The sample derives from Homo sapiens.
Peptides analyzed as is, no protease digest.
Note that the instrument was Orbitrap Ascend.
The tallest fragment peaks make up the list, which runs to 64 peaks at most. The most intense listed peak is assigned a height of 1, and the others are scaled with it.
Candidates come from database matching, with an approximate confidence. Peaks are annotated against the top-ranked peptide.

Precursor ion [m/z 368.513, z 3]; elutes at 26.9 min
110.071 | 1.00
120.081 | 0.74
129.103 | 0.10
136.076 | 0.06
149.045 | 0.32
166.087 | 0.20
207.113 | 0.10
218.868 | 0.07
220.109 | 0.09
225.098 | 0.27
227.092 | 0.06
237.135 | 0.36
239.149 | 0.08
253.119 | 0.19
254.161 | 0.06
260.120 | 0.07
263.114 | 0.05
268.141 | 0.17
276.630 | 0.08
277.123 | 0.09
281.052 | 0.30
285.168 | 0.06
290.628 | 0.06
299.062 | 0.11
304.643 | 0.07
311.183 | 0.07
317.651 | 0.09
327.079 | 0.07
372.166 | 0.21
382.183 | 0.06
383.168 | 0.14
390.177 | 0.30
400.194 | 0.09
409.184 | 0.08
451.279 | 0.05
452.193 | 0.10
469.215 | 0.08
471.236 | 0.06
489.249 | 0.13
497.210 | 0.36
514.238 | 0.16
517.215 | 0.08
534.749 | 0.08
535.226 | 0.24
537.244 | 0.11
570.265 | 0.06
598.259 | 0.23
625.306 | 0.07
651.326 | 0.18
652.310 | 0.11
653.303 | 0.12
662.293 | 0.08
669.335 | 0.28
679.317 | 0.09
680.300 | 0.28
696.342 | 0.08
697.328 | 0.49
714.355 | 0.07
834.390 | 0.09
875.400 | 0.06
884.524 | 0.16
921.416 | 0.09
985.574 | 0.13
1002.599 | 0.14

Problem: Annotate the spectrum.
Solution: y1 at 166.087 | y2 at 253.119 | y3 at 390.177 | y4 at 489.249 | b2 at 285.168 | b3 at 400.194 | b4 at 514.238 | b6 at 714.355 | y3-18 at 372.166 | y4-18 at 471.236 | b2-17 at 268.141 | b3-18 at 382.183 | b3-17 at 383.168 | b4-17 at 497.210 | b5-17 at 598.259 | b6-18 at 696.342 | b6-17 at 697.328 | b7-17 at 834.390 | b8-17 at 921.416 | internal HS at 225.098 | internal VH at 237.135 | imm(H) at 110.071 | imm(F) at 120.081

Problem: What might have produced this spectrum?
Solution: QRDNTVHSF
Match confidence: secure

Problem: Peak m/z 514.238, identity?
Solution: At m/z 514.238: b4, corresponding to the first 4 residues (QRDN), charge 1+.

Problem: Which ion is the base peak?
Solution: mz=110.071; ion=imm(H); description=the immonium ion of histidine